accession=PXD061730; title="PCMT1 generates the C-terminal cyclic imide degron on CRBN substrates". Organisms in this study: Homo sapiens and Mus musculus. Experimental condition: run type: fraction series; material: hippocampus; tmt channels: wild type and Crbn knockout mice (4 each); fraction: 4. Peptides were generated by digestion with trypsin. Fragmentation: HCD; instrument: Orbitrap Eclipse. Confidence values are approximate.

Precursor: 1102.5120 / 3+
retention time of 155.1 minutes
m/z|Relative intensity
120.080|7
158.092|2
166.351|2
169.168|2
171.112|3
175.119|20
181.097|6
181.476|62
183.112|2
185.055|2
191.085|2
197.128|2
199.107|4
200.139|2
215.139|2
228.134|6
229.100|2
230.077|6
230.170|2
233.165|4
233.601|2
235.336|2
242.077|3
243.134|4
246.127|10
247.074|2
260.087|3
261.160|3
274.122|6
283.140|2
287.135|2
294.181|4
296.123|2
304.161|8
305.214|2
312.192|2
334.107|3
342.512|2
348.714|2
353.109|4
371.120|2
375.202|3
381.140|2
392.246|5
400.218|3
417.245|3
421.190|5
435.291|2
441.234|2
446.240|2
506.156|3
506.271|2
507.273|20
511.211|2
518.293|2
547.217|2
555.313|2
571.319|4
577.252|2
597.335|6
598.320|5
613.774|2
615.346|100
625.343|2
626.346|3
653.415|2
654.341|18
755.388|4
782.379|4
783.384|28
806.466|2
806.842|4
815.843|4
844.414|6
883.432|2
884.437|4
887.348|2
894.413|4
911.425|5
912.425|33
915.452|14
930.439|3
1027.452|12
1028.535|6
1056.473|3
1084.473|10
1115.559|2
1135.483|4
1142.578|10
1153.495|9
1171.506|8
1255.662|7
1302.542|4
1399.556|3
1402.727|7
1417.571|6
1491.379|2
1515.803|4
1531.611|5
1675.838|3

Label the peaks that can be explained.
120.08 (F immonium), 158.09 (y(1)-NH3), 171.11 (PT-CO internal), 175.12 (y(1)), 181.10 (PT-H2O internal), 197.13 (TI-H2O internal), 199.11 (PT internal), 200.14 (LN-CO internal), 215.14 (TI internal), 228.13 (LN internal), 230.08 (DN internal), 233.17 (LF-CO internal), 242.08 (N[+0.9840]GS-H2O internal), 243.13 (IE internal), 246.13 (C[+57.0215]L-CO internal), 247.07 (MD internal), 260.09 (N[+0.9840]GS internal), 261.16 (LF internal), 274.12 (C[+57.0215]L internal), 287.14 (y(2)-NH3), 294.18 (PTI-H2O internal), 304.16 (y(2)), 305.21 (intact tag), 312.19 (PTI internal), 334.11 (SMD internal), 375.20 (FLN internal), 392.25 (b(1)), 400.22 (y(3)-NH3), 417.25 (y(3)), 421.19 (C[+57.0215]LF internal), 441.23 (PTIE internal), 507.27 (b(2)), 518.29 (y(4)), 597.34 (y(5)-H2O), 598.32 (y(5)-NH3), 615.35 (y(5)), 626.35 (a(3)), 654.34 (b(3)), 755.39 (a(4)), 783.38 (b(4)), 844.41 (y(7)), 884.44 (a(5)), 894.41 (b(5)-H2O), 912.43 (b(5)), 915.45 (y(8)), 1027.45 (b(6)), 1028.54 (y(9)), 1056.47 (a(7)), 1084.47 (b(7)), 1142.58 (y(10)), 1153.50 (b(8)-H2O), 1171.51 (b(8)), 1255.66 (y(11)), 1302.54 (b(9)), 1399.56 (b(10)-H2O), 1402.73 (y(12)), 1417.57 (b(10)), 1515.80 (y(13)), 1531.61 (b(11)), 1675.84 (y(14))

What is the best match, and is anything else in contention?
[+304.2071]-SDFEEN[+0.9840]GSMDNVC[+57.0215]LFLNLANDPTIER 99%

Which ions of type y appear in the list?
y1, y2, y3, y4, y5, y7, y8, y9, y10, y11, y12, y13 and y14.

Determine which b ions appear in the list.
b1, b2, b3, b4, b5, b6, b7, b8, b9, b10 and b11.

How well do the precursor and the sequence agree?
The m/z calculates to 1102.5136, so the error is -1.4 ppm.

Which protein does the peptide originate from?
V-type proton ATPase subunit B, brain isoform (ATP6V1B2, P21281, Homo sapiens), residues 246 to 271; it is shared, with other genes numbering 1.